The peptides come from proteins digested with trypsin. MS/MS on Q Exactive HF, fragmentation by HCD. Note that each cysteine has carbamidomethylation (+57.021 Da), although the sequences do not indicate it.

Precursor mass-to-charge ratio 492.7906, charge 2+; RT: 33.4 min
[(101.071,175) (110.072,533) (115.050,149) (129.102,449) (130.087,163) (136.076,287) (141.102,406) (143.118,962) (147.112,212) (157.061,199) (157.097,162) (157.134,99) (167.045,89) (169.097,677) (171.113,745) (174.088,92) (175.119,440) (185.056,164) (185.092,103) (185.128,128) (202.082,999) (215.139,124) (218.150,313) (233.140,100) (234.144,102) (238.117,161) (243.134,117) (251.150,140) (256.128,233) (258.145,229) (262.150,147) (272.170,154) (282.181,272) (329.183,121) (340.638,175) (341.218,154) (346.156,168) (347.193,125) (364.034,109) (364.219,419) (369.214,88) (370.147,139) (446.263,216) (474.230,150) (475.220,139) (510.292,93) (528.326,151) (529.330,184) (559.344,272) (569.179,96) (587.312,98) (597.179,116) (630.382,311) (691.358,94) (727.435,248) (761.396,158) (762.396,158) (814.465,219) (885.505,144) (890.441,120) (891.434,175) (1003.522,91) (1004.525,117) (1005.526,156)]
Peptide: VASPAIVEAK - high
Elemental formula: C44H77N11O14
Intensity explained: 42%
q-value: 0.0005
Peak annotations:
147.112 → y1
218.150 → y2
347.193 → y3
446.263 → y4
559.344 → y5
630.382 → y6
727.435 → y7
364.219 → y7++
814.465 → y8
885.505 → y9
171.113 → b2
258.145 → b3
129.102 → y1-H2O
130.087 → y1-NH3
329.183 → y3-H2O
143.118 → a2
238.117 → internal ASP-H2O
256.128 → internal ASP
282.181 → internal PAI
369.214 → internal SPAI
510.292 → internal PAIVE